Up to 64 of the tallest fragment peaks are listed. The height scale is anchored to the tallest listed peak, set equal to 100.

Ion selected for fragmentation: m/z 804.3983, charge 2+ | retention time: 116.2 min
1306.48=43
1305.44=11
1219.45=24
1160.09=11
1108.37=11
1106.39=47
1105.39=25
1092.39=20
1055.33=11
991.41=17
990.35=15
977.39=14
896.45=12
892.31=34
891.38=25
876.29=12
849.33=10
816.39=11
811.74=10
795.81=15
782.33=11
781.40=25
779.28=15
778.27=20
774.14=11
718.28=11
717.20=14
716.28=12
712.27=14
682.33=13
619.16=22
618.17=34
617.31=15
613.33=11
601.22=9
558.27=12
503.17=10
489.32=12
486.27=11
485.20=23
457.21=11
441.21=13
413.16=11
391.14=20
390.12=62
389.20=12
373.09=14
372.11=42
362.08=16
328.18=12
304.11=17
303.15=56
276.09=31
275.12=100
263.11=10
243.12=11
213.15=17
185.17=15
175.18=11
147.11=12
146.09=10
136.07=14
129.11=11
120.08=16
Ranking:
1. (+26)-EFSIDVLEEMLEK | probable
PTMs: an acetaldehyde adduct on the N-terminus | Precursor error: +1.3 ppm | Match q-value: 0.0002 | Order taken from the database: E1-F2, E8-M10
Annotation: 120.08 F immonium, 129.11 y(1)-18, 147.11 y(1), 275.12 a(2), 276.09 y(2), 303.15 b(2), 362.08 a(3), 372.11 b(3)-18, 373.09 b(3)-18 isotope, 389.20 y(3), 390.12 b(3), 391.14 b(3) isotope, 485.20 b(4)-18, 503.17 b(4), 618.17 b(5), 717.20 b(6), 778.27 y(6), 891.38 y(7), 990.35 y(8), 1105.39 y(9), 1219.45 b(10), 1305.44 y(11)

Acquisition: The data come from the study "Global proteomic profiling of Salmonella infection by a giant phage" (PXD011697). The sample derives from Salmonella phage SPN3US. The enzyme used for digestion was trypsin. Instrument | Orbitrap Fusion Lumos. Fragment masses are of low resolution, good to about 0.5 m/z.